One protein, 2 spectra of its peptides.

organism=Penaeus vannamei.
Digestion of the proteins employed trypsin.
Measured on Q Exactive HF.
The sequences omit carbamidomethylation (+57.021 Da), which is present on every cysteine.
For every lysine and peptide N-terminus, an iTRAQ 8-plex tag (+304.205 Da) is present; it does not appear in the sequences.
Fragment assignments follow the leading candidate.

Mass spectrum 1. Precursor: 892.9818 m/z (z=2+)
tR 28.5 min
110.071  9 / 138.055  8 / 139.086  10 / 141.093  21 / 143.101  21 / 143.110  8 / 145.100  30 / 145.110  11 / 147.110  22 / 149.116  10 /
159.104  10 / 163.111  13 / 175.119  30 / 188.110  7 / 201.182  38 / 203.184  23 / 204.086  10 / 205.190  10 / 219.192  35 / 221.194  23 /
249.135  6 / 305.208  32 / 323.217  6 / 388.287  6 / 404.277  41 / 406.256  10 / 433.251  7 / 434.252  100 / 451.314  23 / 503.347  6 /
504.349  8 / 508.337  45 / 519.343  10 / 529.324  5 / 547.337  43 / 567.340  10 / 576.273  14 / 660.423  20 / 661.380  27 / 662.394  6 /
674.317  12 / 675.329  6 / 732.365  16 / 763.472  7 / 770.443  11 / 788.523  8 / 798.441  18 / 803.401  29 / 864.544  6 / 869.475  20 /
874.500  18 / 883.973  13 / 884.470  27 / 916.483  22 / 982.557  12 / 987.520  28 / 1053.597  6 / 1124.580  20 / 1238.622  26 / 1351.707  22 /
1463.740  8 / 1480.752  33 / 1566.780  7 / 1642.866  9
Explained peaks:
175.12 y1 +R
576.27 y5
732.37 y7 +GV
803.40 y8 +A
916.48 y9 +I
987.52 y10 +A
1124.58 y11 +H
1238.62 y12 +N
1351.71 y13 +I
434.25 b1 +E
547.34 b2 +I
661.38 b3 +N
798.44 b4 +H
869.48 b5 +A
982.56 b6 +I
1053.60 b7 +A
529.32 b2-H2O
406.26 a1
519.34 a2
770.44 a4
883.97 parent-H2O(2+)
884.47 parent-NH3(2+)
110.07 imm. H
Candidate: EINHAIAGVGTNER - almost certain, 99%

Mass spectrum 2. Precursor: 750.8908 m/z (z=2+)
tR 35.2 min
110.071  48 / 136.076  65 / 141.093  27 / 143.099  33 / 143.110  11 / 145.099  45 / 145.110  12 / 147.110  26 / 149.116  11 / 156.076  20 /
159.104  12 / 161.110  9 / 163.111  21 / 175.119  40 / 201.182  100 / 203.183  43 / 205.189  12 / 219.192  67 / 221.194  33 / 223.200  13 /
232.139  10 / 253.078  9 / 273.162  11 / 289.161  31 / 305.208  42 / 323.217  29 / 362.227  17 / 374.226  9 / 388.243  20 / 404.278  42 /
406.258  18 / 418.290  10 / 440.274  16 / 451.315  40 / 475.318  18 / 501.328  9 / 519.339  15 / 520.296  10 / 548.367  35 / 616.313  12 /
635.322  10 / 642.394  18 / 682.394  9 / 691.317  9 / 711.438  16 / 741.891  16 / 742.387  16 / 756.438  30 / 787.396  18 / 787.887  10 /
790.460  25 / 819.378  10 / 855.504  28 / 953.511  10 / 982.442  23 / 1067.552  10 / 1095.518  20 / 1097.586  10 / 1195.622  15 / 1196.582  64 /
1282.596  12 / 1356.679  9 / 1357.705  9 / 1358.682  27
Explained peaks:
175.12 y1 +R
289.16 y2 +N
691.32 y5 +CIE
819.38 y6 +Q
982.44 y7 +Y
1095.52 y8 +I
406.26 b1 +T
519.34 b2 +I
682.39 b3 +Y
501.33 b2-H2O
741.89 parent-H2O(2+)
742.39 parent-NH3(2+)
136.08 imm. Y
Candidate: TIYQCIENR - almost certain, 99%

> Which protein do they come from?
Annexin (C7M84_020853, A0A3R7QA34).

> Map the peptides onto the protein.
EINHAIAGVGTNER (98-111), TIYQCIENR (241-249).

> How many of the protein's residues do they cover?
The protein has 320 residues and they cover 23 of them (7%).